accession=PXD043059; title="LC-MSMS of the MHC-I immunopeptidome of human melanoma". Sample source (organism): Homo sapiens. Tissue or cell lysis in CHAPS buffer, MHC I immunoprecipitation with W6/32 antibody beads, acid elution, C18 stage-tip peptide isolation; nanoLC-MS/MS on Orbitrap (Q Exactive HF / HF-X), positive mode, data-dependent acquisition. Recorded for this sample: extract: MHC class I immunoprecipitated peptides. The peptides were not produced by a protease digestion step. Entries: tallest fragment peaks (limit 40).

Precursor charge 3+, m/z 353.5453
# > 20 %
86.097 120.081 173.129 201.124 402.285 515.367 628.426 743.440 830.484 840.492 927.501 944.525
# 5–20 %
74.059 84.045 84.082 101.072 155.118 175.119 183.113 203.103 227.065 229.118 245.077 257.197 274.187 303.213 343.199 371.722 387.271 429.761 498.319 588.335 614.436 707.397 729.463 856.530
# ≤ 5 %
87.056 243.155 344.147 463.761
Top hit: TVEDVIVRK
Probability correct: 99%
Mods: none
Chemical formula: C46H83N13O15
Protein: Bromodomain-containing protein 8 (BRD8, Q9H0E9)
Protein's organism: Homo sapiens
Observed mass: 1057.614 Da
What each peak is: y1 2+ at 74.059, imm E-H2O at 84.045, imm K-NH3 at 84.082, imm L/I at 86.097, a2 at 173.129, b2-H2O at 183.113, b2 at 201.124, internal-ED-H2O at 227.065, internal-VE at 229.118, internal-ED at 245.077, y2 at 303.213, internal-VED at 344.147, y3 at 402.285, y7 2+ at 429.761, y4 at 515.367, y5 at 614.436, y6 at 729.463, y7-H2O at 840.492